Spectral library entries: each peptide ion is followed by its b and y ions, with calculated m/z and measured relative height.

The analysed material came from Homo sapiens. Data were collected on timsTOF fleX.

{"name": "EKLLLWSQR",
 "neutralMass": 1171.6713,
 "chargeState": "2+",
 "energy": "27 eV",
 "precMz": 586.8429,
 "mz_array": [390.210, 576.289, 371.229, 689.373, 802.457, 915.541, 870.508],
 "intensity_array": [100, 98, 76, 69, 43, 40, 24],
 "annotation": ["y3", "y4", "b3", "y5", "y6", "y7", "b7"]}

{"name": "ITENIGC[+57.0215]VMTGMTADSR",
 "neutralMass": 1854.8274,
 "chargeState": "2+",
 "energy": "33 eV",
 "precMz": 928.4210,
 "mz_array": [549.263, 448.215, 458.225, 628.330, 571.309, 1398.617, 737.325, 1285.533, 262.151, 680.303, 377.178, 838.372, 1018.470, 969.413, 788.361, 1228.512, 1176.539, 1307.579, 1119.517, 1068.481, 887.429],
 "intensity_array": [100, 81, 72, 67, 58, 58, 53, 52, 49, 49, 48, 45, 42, 42, 30, 29, 18, 18, 16, 15, 8],
 "annotation": ["y5", "y4", "b4", "b6", "b5", "y13", "y7", "y12", "y2", "y6", "y3", "y8", "b9", "y9", "b7", "y11", "b11", "b12", "b10", "y10", "b8"]}

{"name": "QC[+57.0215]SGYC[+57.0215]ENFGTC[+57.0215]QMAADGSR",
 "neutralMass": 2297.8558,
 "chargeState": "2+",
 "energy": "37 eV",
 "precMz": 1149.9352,
 "mz_array": [505.237, 1096.451, 999.329, 376.129, 1153.472],
 "intensity_array": [100, 100, 94, 42, 20],
 "annotation": ["y5", "y10", "b8", "b3", "y11"]}

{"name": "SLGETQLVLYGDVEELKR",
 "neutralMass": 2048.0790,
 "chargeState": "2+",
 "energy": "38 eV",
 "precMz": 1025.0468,
 "mz_array": [945.500, 729.378, 828.446, 773.452, 1320.716, 1633.796],
 "intensity_array": [100, 87, 87, 68, 54, 12],
 "annotation": ["y8", "b7", "b8", "y6", "y11", "b15"]}

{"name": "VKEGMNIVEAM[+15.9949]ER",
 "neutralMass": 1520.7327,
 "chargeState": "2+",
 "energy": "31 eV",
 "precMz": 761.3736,
 "mz_array": [357.213, 750.345, 651.277, 451.197, 977.472, 863.429, 545.275, 1108.513, 522.234, 659.318, 1165.534, 1294.577, 772.402, 871.471, 1000.513],
 "intensity_array": [100, 75, 74, 73, 68, 57, 56, 56, 55, 54, 44, 42, 17, 17, 10],
 "annotation": ["b3", "y6", "y5", "y3", "y8", "y7", "b5", "y9", "y4", "b6", "y10", "y11", "b7", "b8", "b9"]}

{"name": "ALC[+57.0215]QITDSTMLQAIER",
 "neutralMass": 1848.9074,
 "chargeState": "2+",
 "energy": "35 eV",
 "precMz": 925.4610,
 "mz_array": [488.283, 304.162, 417.246, 616.341, 687.349, 860.466, 1264.620, 586.302, 345.159, 889.408, 473.218, 1048.546, 1163.573, 729.425, 961.514, 990.456, 1377.704, 1546.760, 802.376, 1121.497, 1505.763, 1234.581, 1362.639],
 "intensity_array": [100, 99, 79, 74, 68, 68, 59, 59, 52, 52, 46, 46, 46, 45, 39, 36, 34, 32, 30, 30, 28, 26, 17],
 "annotation": ["y4", "y2", "y3", "y5", "b6", "y7", "y11", "b5", "b3", "b8", "b4", "y9", "y10", "y6", "y8", "b9", "y12", "b14", "b7", "b10", "y13", "b11", "b12"]}

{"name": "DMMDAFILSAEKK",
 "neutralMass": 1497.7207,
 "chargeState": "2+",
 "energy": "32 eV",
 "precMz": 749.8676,
 "mz_array": [378.115, 493.142, 564.179, 1121.620, 1224.527, 788.488, 675.404],
 "intensity_array": [100, 82, 70, 64, 55, 38, 13],
 "annotation": ["b3", "b4", "b5", "y10", "b11", "y7", "y6"]}